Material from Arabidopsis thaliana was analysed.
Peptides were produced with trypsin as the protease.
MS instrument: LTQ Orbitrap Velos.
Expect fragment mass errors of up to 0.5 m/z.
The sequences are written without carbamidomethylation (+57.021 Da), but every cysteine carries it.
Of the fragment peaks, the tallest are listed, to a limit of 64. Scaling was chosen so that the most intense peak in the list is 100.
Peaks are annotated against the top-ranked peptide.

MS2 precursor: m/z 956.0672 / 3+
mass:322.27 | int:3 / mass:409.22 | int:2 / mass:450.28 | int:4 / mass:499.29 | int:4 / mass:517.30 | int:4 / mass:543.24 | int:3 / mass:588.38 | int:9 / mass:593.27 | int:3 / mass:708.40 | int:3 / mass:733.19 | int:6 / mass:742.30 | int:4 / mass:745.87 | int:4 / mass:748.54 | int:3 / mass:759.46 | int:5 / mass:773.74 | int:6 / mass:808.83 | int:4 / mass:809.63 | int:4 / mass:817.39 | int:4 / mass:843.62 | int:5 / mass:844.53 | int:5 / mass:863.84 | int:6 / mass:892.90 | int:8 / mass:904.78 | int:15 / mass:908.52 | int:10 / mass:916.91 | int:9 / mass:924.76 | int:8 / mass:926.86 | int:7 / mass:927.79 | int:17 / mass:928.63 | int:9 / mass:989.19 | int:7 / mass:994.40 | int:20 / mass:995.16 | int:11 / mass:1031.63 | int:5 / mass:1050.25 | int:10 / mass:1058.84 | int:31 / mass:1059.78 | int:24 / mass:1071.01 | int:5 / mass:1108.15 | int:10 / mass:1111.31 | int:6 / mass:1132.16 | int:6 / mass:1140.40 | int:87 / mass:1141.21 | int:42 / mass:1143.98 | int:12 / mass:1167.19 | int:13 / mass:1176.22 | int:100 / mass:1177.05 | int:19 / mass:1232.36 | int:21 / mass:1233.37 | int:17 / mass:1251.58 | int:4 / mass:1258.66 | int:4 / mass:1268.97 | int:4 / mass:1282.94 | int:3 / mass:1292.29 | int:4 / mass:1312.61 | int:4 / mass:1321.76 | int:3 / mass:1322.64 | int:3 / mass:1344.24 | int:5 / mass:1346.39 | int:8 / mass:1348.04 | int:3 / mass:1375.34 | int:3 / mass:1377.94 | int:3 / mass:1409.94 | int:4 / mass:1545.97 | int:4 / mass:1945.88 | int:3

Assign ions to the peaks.
y7	989.19
y18++	994.40
y19++	1058.84
y20++	1140.40
b25++	1346.39
y9-NH3	1176.22
b7-H2O	733.19
b6 or y9-H2O++	588.38
y17-NH3++ or y17-H2O++	927.79
y9-NH3 iso1	1177.05

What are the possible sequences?
- GDACLAYEDPSAAHSAGGFFNNYEM[+15.9949]R: almost certain

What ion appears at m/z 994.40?
What appears at m/z 994.40 is y18++, namely the last 18 residues (DPSAAHSAGGFFNNYEMR), charge 2+.

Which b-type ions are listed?
b25.